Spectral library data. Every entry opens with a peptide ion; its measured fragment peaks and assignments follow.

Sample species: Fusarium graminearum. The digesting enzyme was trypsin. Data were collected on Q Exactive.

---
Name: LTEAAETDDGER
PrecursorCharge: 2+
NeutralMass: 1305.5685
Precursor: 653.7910
data:
- mz: 339.1863
  intensity: 100
- mz: 338.1826
  intensity: 80
- mz: 175.1195
  intensity: 68
  ann: "y1"
- mz: 636.3292
  intensity: 44
- mz: 892.3672
  intensity: 35
  ann: "y8"
- mz: 158.0930
  intensity: 29
  ann: "y1-NH3"
- mz: 821.3324
  intensity: 29
  ann: "y7"
- mz: 322.1601
  intensity: 28
- mz: 963.3997
  intensity: 28
  ann: "y9"
- mz: 692.2849
  intensity: 27
  ann: "y6"
- mz: 197.1285
  intensity: 25
  ann: "b2-H2O"
- mz: 1092.4392
  intensity: 23
  ann: "y10"
- mz: 321.1565
  intensity: 22
- mz: 315.1754
  intensity: 21
- mz: 185.1288
  intensity: 19
- mz: 361.1843
  intensity: 18
  ann: "y3"
- mz: 476.2140
  intensity: 18
  ann: "y4"
- mz: 187.1446
  intensity: 17
  ann: "a2"
- mz: 215.1397
  intensity: 16
  ann: "b2"
- mz: 591.2412
  intensity: 16
  ann: "y5"
- mz: 326.1718
  intensity: 16
  ann: "b3-H2O"
- mz: 434.1951
  intensity: 15
- mz: 302.1340
  intensity: 13
  ann: "internal TEA"
- mz: 136.0762
  intensity: 12
- mz: 635.3421
  intensity: 11
- mz: 231.0980
  intensity: 10
  ann: "internal TE"
- mz: 523.2432
  intensity: 9
- mz: 177.1237
  intensity: 9
- mz: 618.3143
  intensity: 9
- mz: 157.1340
  intensity: 9
- mz: 102.0556
  intensity: 8
  ann: "imm E"
- mz: 452.2056
  intensity: 8
- mz: 116.0712
  intensity: 8
- mz: 201.0878
  intensity: 8
  ann: "internal EA"
- mz: 136.0620
  intensity: 8
- mz: 619.3017
  intensity: 8
- mz: 142.1226
  intensity: 7
- mz: 314.1719
  intensity: 7
- mz: 373.1748
  intensity: 7
  ann: "internal TEAA"
- mz: 265.1181
  intensity: 7
Estimated probability: 99%

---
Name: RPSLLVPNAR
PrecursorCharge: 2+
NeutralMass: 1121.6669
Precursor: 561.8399
data:
- mz: 553.3306
  intensity: 100
  ann: "precursor-NH3^2"
- mz: 966.5754
  intensity: 46
  ann: "y9"
- mz: 175.1195
  intensity: 41
  ann: "y1"
- mz: 86.0973
  intensity: 37
  ann: "imm L/I"
- mz: 157.1091
  intensity: 36
  ann: "y1-H2O"
- mz: 552.8387
  intensity: 34
  ann: "precursor-H2O^2"
- mz: 666.4286
  intensity: 32
  ann: "b6"
- mz: 532.3214
  intensity: 25
- mz: 440.2259
  intensity: 18
  ann: "y4-NH3"
- mz: 112.0876
  intensity: 17
  ann: "imm R-NH3"
- mz: 869.5143
  intensity: 16
  ann: "y8"
- mz: 129.1026
  intensity: 15
- mz: 110.0718
  intensity: 14
- mz: 147.1130
  intensity: 14
- mz: 457.2534
  intensity: 14
  ann: "y4"
- mz: 84.0816
  intensity: 13
- mz: 638.4382
  intensity: 13
  ann: "a6"
- mz: 212.1029
  intensity: 13
  ann: "internal PN"
- mz: 423.1995
  intensity: 12
- mz: 544.3246
  intensity: 12
- mz: 567.3646
  intensity: 11
  ann: "b5"
- mz: 201.1239
  intensity: 10
  ann: "internal SL"
- mz: 920.5686
  intensity: 9
  ann: "a9"
- mz: 948.5690
  intensity: 9
  ann: "b9"
- mz: 877.5269
  intensity: 9
  ann: "b8"
- mz: 84.0453
  intensity: 9
- mz: 120.0811
  intensity: 9
- mz: 475.7396
  intensity: 9
- mz: 130.0867
  intensity: 9
- mz: 136.0760
  intensity: 9
- mz: 102.0556
  intensity: 8
- mz: 1063.6273
  intensity: 8
- mz: 173.0918
  intensity: 7
- mz: 621.4050
  intensity: 7
- mz: 283.1398
  intensity: 6
  ann: "internal PNA"
- mz: 87.0566
  intensity: 6
  ann: "imm N"
- mz: 556.3310
  intensity: 6
  ann: "y5"
- mz: 116.0713
  intensity: 6
- mz: 649.4044
  intensity: 6
  ann: "b6-NH3"
- mz: 782.4988
  intensity: 6
  ann: "y7"
Estimated probability: 99%